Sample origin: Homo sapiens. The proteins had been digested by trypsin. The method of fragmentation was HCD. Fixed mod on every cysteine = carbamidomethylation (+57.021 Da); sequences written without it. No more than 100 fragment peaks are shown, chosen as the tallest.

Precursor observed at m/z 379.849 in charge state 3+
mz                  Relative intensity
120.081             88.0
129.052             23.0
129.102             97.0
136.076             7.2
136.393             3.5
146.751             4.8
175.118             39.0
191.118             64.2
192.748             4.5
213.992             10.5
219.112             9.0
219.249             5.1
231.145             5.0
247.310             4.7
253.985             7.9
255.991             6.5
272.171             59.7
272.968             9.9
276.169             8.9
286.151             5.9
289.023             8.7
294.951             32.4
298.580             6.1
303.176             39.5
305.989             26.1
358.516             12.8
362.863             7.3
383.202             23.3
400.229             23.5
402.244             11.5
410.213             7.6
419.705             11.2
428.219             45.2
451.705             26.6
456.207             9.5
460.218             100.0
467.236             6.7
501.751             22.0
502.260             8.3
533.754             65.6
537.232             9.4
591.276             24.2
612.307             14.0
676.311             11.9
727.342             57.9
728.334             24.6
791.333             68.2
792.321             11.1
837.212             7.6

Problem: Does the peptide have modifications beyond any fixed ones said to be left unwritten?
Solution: Yes. Present: oxidation on M6.

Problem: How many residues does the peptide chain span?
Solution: A total of 9 residues.

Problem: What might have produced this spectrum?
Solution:
1. AFKDEM[+15.9949]QPR: almost certain

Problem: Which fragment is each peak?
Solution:
120.081 F immonium
175.118 y1
191.118 a2
219.112 b2
272.171 y2
276.169 internal-FK
358.516 prec-64(3+)
383.202 y3-17
400.229 y3
428.219 y7-64(2+)
451.705 y7-17(2+)
460.218 y7(2+)
501.751 y8-64(2+)
533.754 y8(2+)
591.276 b5
612.307 y5-64
676.311 y5
791.333 y6

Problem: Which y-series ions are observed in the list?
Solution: y1, y2, y3, y5, y6, y7 and y8.